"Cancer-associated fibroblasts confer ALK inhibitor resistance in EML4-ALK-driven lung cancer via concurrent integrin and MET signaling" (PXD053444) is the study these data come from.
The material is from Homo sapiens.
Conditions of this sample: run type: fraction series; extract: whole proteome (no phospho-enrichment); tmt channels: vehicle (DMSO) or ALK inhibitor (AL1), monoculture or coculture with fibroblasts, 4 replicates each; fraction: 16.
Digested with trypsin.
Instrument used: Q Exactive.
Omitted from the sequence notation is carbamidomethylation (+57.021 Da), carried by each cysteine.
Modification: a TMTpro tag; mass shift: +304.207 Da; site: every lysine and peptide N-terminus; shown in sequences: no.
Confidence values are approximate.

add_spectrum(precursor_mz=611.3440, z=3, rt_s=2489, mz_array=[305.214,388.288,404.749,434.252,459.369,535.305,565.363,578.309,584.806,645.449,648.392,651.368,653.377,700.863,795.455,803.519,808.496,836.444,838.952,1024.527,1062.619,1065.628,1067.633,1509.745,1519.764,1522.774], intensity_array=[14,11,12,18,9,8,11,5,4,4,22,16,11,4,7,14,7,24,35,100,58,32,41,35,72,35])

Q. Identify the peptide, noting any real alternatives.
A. {"ETLFNDSRNK": "near certain, 99%"}

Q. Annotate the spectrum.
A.
m/z 565.363: y_2 +NK
m/z 808.496: y_4 +SR
m/z 404.749: y_4^2
m/z 434.252: b_1 +E
m/z 535.305: b_2 +T
m/z 648.392: b_3 +L
m/z 795.455: b_4 +F
m/z 1024.527: b_6 +ND
m/z 305.214: cleaved tag

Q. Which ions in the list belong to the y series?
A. y2 and y4.